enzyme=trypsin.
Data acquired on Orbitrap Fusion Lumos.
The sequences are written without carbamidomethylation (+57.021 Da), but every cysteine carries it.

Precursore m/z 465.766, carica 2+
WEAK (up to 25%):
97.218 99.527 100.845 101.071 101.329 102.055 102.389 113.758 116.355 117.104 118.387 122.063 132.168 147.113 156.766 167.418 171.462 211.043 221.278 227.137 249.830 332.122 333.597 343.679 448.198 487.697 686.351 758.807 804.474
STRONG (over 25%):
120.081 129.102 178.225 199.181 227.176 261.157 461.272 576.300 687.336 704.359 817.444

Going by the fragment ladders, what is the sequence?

The neutral mass calculated from the precursor m/z 465.766 and charge 2+ is 929.517 Da.

y fragments, read from the C-terminus, starting with one water and one proton (19.018):
y1 147.113: +128.095 = K
y? 261.157: +114.044 = a mass that would fit N, or G + G
y? 461.272: +200.115 = a gap that could be L/I + S, or T + V
y? 576.300: +115.028 = D
y? 704.359: +128.059 = Q
y? 817.444: +113.085 = L/I
From the last y ion to the intact peptide (MH+): 113.08 = L/I

Together the steps give LLQD<200.115><114.044>K, with each open stretch written as its mass. L = Leu or Ile.

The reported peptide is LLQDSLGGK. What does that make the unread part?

- SL: calculated 200.116, observed 200.115
- GG: calculated 114.043, observed 114.044
The peptide's calculated mass is 929.518 Da.

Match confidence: 0.99
Peak assignments: y1 +K at 147.11 | y3 +GG at 261.16 | y5 +SL at 461.27 | y6 +D at 576.30 | y7 +Q at 704.36 | y8 +L at 817.44 | b2 +LL at 227.18 | y1-H2O at 129.10 | y7-H2O at 686.35 | y7-NH3 at 687.34 | y7-H2O^2+ at 343.68 | a2 at 199.18 | imm(Q) at 101.07